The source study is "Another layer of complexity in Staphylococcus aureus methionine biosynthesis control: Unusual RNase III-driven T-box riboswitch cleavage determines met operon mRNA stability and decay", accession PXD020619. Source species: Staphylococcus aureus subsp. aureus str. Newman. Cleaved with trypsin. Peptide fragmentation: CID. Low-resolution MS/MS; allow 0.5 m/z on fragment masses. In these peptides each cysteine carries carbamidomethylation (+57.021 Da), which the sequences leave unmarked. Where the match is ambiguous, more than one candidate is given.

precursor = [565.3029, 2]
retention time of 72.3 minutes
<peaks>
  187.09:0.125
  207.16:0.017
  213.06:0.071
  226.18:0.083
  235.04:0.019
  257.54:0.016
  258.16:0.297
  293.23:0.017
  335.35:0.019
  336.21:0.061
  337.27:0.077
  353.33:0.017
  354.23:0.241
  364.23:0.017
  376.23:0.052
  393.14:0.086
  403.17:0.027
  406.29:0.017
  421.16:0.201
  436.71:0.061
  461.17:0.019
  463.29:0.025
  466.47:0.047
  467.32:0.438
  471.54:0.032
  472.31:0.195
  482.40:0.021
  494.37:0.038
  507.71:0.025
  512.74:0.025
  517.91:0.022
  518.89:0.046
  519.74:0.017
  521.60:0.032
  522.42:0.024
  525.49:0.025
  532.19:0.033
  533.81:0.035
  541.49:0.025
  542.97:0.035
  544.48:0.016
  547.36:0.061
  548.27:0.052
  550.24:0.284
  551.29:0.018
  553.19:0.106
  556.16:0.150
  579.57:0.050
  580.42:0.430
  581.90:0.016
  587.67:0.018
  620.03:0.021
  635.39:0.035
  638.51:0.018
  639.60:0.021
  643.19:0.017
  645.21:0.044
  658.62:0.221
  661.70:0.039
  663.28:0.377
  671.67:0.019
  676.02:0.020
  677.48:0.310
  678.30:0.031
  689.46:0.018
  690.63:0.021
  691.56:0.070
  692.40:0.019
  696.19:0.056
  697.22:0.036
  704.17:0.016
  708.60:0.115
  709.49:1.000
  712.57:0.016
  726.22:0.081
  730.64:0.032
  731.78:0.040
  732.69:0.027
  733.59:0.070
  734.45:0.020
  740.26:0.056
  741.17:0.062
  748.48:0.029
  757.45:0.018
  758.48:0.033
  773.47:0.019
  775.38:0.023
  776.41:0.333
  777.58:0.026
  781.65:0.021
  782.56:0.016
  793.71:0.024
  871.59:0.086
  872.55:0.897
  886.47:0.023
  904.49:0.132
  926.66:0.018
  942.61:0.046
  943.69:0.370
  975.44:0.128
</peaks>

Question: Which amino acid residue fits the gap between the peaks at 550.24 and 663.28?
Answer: Observed 113.04, residue mass 113.08, matched to leucine or isoleucine (L/I).

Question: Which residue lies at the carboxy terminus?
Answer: Residue: lysine (K).

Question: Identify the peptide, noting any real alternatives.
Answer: DAAYEIIQAK(+8)
Match confidence: very strong

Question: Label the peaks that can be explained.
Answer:
y6 709.49
y7 872.55
y4 467.32
y5 580.42
b6 663.28
y8 943.69
b7 776.41
b3 258.16
b5 550.24
y3 354.23
b4 421.16
y8^2 472.31
parent-18^2 556.16
b8 904.49
b9 975.44
b2 187.09
a4 393.14
y2 226.18
y3-17 337.27
y3-18 336.21
b5-18 532.19
b7-18 758.48
b4-18 403.17
b7 iso1 777.58
b8-18 886.47
b5 iso1 551.29

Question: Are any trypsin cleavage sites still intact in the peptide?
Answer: Count: 0.